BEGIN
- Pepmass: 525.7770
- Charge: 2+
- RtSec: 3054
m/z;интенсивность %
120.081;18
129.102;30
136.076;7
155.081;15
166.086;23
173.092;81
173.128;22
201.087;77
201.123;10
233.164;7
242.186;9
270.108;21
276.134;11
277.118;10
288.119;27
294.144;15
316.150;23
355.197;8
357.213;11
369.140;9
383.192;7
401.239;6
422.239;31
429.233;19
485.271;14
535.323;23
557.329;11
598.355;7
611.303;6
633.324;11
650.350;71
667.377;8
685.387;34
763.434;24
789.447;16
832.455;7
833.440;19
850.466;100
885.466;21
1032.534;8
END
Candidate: AESIDLKQF, secure
Formula: C47H75N11O16
Precursor error: +0.1 ppm
Matched intensity: 81%
Bonds covered: 7 of 8
Measured neutral mass: 1049.539 Da
Labelled peaks:
| m/z | ion |
|---|---|
| 166.086 | y1 |
| 294.144 | y2 |
| 422.239 | y3 |
| 535.323 | y4 |
| 650.350 | y5 |
| 763.434 | y6 |
| 850.466 | y7 |
| 201.087 | b2 |
| 288.119 | b3 |
| 885.466 | b8 |
| 276.134 | y2-H2O |
| 277.118 | y2-NH3 |
| 633.324 | y5-NH3 |
| 832.455 | y7-H2O |
| 833.440 | y7-NH3 |
| 270.108 | b3-H2O |
| 383.192 | b4-H2O |
| 611.303 | b6-H2O |
| 173.092 | a2 |
| 173.128 | SI-CO internal |
| 201.123 | SI internal |
| 242.186 | LK internal |
| 316.150 | SID internal |
| 357.213 | DLK internal |
| 429.233 | SIDL internal |
| 485.271 | DLKQ internal |
| 120.081 | imm F |

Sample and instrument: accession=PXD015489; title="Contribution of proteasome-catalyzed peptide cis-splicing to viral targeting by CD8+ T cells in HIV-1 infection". The sample was taken from Homo sapiens. Recorded for this sample: strain: C8166; material: T cell line cells; treatment: uninfected; extract: HLA class I-bound peptides (W6/32 immunoprecipitation). Protease treatment was omitted before the peptides were measured. The experiment used Orbitrap Fusion Lumos as its mass spectrometer.